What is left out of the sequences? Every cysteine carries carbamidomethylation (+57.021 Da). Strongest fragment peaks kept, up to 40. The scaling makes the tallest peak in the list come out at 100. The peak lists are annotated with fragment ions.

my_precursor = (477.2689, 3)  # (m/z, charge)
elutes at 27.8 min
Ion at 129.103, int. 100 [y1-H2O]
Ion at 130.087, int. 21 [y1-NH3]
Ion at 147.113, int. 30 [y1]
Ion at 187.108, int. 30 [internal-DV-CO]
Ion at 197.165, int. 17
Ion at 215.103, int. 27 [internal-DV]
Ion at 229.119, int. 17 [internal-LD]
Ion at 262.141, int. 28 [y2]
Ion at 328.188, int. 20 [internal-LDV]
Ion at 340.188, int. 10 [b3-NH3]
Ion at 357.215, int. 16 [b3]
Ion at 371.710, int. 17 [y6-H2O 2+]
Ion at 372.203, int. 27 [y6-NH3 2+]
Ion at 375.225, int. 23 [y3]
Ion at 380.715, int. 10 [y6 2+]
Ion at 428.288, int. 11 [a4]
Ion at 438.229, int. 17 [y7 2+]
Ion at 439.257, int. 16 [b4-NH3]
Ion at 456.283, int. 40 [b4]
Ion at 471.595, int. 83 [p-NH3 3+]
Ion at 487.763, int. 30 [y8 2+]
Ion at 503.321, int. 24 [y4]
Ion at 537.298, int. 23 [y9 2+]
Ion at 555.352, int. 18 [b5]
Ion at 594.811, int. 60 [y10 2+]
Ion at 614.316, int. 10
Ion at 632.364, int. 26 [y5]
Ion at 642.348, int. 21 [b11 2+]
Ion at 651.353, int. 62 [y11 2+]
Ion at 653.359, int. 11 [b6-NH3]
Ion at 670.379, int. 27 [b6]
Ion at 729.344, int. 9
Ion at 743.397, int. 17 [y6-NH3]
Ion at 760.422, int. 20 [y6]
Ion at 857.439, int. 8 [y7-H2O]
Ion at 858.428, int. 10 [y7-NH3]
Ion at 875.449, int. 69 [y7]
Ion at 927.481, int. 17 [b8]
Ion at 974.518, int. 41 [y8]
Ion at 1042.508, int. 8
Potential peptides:
1. KLDVVDQEKIDK - 99%
Mods: none
Chemical formula: C62H108N16O22
Calculated mass: 1428.7824 Da
Precursor mass error: +1.7 ppm
Intensity explained: 96%
Observed mass: 1428.785 Da

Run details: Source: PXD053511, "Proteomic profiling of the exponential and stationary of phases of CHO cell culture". Taxon: Cricetulus griseus. Sample conditions: strain: CHO-K1GS (non-antibody producing); material: cell pellet; medium: CD FortiCHO with 4 mM L-glutamine; treatment: cycloheximide before harvest; dose: 100 µg/ml for 5 min; time: 96 h (exponential phase). Enzyme: trypsin. Instrument used: Orbitrap Eclipse. Fragmentation used: HCD.